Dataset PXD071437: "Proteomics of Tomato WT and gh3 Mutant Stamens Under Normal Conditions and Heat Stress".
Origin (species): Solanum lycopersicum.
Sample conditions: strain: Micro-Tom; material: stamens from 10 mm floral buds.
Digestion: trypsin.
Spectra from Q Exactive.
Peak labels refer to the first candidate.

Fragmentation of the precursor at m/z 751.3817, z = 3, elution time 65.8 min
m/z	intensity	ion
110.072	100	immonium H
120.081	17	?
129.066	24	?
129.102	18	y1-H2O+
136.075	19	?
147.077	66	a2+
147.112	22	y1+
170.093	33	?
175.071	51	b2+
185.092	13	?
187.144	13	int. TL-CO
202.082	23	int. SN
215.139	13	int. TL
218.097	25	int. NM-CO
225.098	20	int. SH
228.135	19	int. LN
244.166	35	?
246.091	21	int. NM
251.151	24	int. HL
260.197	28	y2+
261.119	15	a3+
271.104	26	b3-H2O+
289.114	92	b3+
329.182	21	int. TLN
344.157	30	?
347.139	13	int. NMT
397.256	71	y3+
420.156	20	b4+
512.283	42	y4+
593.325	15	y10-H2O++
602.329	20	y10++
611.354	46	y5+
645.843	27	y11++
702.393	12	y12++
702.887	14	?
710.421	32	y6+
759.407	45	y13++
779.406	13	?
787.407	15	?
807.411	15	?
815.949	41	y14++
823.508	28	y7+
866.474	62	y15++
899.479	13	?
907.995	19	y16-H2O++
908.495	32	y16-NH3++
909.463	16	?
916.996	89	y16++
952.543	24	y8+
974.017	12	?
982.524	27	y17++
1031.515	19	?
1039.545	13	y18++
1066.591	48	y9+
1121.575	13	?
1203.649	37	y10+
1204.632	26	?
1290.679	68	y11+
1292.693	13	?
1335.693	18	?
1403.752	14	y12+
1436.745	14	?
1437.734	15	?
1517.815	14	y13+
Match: SSNMTTLNLSHNELVVDHLK
Estimated confidence: confident
Chemical formula: C95H158N28O33S; Theoretical neutral mass: 2251.1267 Da; Mass error: -1.5 ppm; Cleavages seen: 18 of 19; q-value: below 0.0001; From protein: Threonine dehydratase 2 biosynthetic, chloroplastic (TD2, P25306); Species: Solanum lycopersicum